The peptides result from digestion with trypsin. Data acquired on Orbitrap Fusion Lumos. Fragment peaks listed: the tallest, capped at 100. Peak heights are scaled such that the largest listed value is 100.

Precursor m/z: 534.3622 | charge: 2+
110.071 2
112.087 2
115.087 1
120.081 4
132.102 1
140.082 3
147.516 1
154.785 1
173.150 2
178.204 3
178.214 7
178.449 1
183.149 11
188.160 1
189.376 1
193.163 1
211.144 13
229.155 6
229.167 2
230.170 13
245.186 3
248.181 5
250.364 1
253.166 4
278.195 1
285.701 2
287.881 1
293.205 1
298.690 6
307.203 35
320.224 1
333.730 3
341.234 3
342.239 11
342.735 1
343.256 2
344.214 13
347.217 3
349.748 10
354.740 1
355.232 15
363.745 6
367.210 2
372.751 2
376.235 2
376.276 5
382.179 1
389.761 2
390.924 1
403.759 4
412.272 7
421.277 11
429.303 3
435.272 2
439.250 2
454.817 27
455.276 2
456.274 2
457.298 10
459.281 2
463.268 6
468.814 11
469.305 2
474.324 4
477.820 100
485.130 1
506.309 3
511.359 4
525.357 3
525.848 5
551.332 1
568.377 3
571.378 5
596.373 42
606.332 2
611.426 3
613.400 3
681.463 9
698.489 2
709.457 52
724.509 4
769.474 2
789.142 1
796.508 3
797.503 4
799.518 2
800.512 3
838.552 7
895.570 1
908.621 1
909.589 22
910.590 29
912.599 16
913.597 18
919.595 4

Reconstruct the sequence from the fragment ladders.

For the precursor at m/z 534.3622 in charge state 2+, the neutral mass is 1066.710 Da.

From the C-terminus, the y series, with water plus one proton (19.018) as its origin:
y1 132.102: +113.084 = L/I
y2 245.186: +113.084 = L/I
y3 342.239: +97.053 = P
y5 611.426: +269.187 = a gap that fits L/I + R (order open)
y6 724.509: +113.083 = L/I
MH+ minus the last y ion: 343.21 = N with the terminal +229.16

b-ion ladder, read starting at the N-terminus, from a single proton (1.007):
b1 344.214: +343.207 = N with the terminal +229.16
b2 457.298: +113.084 = L/I
b3 613.400: +156.102 = R

Joining the ladders at b 613.400 and y 342.239: 113.09 = L/I

The matched peptide reads [TMT6plex]-NLRLPLL and has a calculated mass of 1066.707 Da. Telling L from I takes more than these masses.

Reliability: 95%
Annotated peaks: 112.087 -> R-17 immonium; 132.102 -> y1; 230.170 -> whole tag; 245.186 -> y2; 342.239 -> y3; 344.214 -> b1; 354.740 -> b4-18(2+); 355.232 -> b4-17(2+); 363.745 -> b4(2+); 403.759 -> b5-17(2+); 412.272 -> b5(2+); 429.303 -> a2; 457.298 -> b2; 468.814 -> b6(2+); 525.357 -> p-18(2+); 525.848 -> p-17(2+); 596.373 -> b3-17; 611.426 -> y5; 613.400 -> b3; 709.457 -> b4-17; 724.509 -> y6; 919.595 -> b6-17